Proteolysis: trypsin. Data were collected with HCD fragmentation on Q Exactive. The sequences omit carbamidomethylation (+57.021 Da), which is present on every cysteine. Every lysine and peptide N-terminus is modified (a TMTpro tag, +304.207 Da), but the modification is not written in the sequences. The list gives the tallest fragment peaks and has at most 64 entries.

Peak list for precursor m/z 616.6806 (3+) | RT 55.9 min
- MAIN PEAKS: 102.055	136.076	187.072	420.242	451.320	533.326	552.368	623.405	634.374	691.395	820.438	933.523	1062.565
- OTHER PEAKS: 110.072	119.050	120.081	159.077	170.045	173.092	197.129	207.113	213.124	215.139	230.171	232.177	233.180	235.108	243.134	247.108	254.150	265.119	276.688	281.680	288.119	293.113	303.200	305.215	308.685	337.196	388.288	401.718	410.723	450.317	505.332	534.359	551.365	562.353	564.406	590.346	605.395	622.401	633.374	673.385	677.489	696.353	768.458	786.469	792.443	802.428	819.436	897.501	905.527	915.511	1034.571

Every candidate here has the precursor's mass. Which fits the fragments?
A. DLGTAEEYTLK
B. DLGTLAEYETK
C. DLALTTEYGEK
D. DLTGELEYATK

Option: D; peptide: DLTGELEYATK. b and y ion matches: 6 for A, 7 for B, 3 for C and 13 for D.

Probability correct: 0.99
Ion assignments: 820.44 (b5); 136.08 (immonium Y); 552.37 (y2); 451.32 (y1); 691.40 (b4); 623.41 (y3); 634.37 (b3); 102.06 (immonium E); 420.24 (b1); 1062.57 (b7); 533.33 (b2); 933.52 (b6); 187.07 (GE internal); 792.44 (a5); 243.13 (EL internal); 786.47 (y4); 605.40 (y3-18); 207.11 (YA-28 internal); 305.22 (cleaved tag); 265.12 (EY-28 internal); 215.14 (LT internal); 235.11 (YA internal); 197.13 (LT-18 internal); 768.46 (y4-18); 303.20 (y3-18^2); 905.53 (a6); 915.51 (y5); 1034.57 (a7); 505.33 (a2); 159.08 (TG internal); 288.12 (TGE internal); 673.39 (b4-18); 534.36 (y2-18); 173.09 (AT internal); 276.69 (y2^2); 897.50 (y5-18); 802.43 (b5-18); 293.11 (EY internal)